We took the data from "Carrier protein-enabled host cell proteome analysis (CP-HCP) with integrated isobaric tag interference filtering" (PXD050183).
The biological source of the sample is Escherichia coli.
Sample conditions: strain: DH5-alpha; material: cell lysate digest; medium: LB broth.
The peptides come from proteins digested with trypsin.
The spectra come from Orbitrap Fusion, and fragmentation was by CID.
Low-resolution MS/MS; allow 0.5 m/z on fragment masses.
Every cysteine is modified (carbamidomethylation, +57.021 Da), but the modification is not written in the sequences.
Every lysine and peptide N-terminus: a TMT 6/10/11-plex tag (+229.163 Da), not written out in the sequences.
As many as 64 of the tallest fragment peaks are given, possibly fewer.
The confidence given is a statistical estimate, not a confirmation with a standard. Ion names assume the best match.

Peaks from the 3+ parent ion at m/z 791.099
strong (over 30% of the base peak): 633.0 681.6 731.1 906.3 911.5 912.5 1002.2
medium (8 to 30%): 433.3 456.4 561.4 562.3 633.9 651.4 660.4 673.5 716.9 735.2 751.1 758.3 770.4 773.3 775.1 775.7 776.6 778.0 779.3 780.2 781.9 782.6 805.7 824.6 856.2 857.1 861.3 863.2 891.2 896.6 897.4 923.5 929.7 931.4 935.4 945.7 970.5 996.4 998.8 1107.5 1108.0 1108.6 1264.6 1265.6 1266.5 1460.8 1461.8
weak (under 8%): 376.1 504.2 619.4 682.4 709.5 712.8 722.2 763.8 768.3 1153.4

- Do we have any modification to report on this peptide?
  Negative.

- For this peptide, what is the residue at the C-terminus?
  Lysine (K)

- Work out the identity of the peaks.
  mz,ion
504.2,y2 +QK
651.4,y3 +F
911.5,y5 +PY
456.4,y5^2+
1264.6,b8
633.0,b8^2+
681.6,b9^2+ +P
1460.8,b10 +V
731.1,b10^2+
779.3,b11^2+ +P
998.8,b14^2+ +YFQ
722.2,b10-H2O^2+
770.4,b11-H2O^2+
912.5,y5 isotope
1265.6,b8 isotope
1461.8,b10 isotope

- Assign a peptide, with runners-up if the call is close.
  {"YRNEETLEPVPYFQK": "99%"}

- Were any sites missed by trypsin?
  Count: 1. Location: after R2.

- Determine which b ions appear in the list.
  b8, b9, b10, b11 and b14.